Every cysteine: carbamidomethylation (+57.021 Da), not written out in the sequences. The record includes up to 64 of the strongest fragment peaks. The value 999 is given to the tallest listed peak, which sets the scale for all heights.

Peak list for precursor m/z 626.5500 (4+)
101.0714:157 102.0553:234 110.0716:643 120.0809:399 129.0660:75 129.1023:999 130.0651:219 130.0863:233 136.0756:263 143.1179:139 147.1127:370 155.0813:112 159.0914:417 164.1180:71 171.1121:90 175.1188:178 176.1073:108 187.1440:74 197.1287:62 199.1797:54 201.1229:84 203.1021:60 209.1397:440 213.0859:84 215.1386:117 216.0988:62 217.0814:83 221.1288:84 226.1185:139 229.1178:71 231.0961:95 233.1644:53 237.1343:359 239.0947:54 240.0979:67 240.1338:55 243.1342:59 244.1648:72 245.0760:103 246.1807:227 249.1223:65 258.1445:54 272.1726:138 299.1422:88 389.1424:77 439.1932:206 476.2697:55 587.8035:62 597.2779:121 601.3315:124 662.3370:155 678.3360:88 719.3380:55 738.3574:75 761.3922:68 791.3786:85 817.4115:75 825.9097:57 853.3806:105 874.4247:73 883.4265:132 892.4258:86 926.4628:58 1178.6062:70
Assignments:
102.0553	imm(E)
110.0716	imm(H)
129.1023	y(1)-H2O
130.0863	y(1)-NH3
147.1127	y(1)
159.0914	imm(W)
201.1229	int(LD-CO)
203.1021	int(ET-CO)
209.1397	a(2)
213.0859	int(ET-H2O)
216.0988	int(TN)
217.0814	int(DE-CO)
229.1178	int(LD)
231.0961	int(ET)
237.1343	b(2)
245.0760	int(DE)
246.1807	y(2)
389.1424	int(SDW)
439.1932	b(4)
476.2697	y(4)
662.3370	y(6)
738.3574	b(6)
761.3922	y(14) 2+
791.3786	y(7)
825.9097	y(15) 2+
853.3806	b(7)
883.4265	y(16) 2+
892.4258	y(8)
Match: HVSDWLDETNKGTKTEGETEVK (prob. 0.90)
Modified residues: none
Elemental formula: C106H167N29O41
Calculated mass: 2502.1874 Da
Explained intensity: 60%
Backbone bonds with an ion: 11 of 21
Order not shown by the fragments: H1-V2, S3-D4, W5-L6, T9-K14, G17-E18, T19-E20

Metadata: Taxon: Homo sapiens. Sample details: material: peripheral blood mononuclear cells; treatment: untreated control; extract: nuclear proteins; method: Q Exactive LC-MS/MS. The protease used was trypsin. Dissociation method: HCD.